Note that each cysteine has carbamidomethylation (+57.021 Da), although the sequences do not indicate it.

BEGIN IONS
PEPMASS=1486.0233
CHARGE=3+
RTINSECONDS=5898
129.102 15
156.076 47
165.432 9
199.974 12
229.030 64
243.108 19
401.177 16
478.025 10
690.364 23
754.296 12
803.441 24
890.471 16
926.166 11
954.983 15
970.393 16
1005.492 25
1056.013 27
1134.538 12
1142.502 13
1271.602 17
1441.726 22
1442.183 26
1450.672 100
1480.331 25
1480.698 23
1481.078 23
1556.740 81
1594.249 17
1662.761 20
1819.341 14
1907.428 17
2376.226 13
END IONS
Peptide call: KFWEVISDEHGIDPSGNYVGDSDLQLERISVYYNEASSH
Confidence: 90%
Theoretical neutral mass: 4455.0568 Da
Explained intensity: 67%
Backbone bonds with an ion: 15 of 38
From protein: Tubulin beta-3 chain (TUBB3, Q13509)
Protein's organism: Homo sapiens
Observed mass: 4455.048 Da
Marked peaks: y26^2 = 1450.672, b13 = 1556.740, y1 = 156.076, y18^2 = 1056.013, y26-17^2 = 1442.183, b8 = 1005.492, p-17^3 = 1480.331, b6 = 803.441, b5 = 690.364, b12 = 1441.726, y2 = 243.108, b10 = 1271.602, b28^2 = 1594.249, y8 = 970.393, b7 = 890.471, y4 = 401.177, y16^2 = 954.983, b9 = 1134.538

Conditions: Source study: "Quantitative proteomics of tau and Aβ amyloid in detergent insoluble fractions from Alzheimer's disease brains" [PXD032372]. The sample under study is from Homo sapiens. Proteins were cut into peptides with Lys-N. Mass spectrometer Orbitrap Eclipse, fragmentation HCD.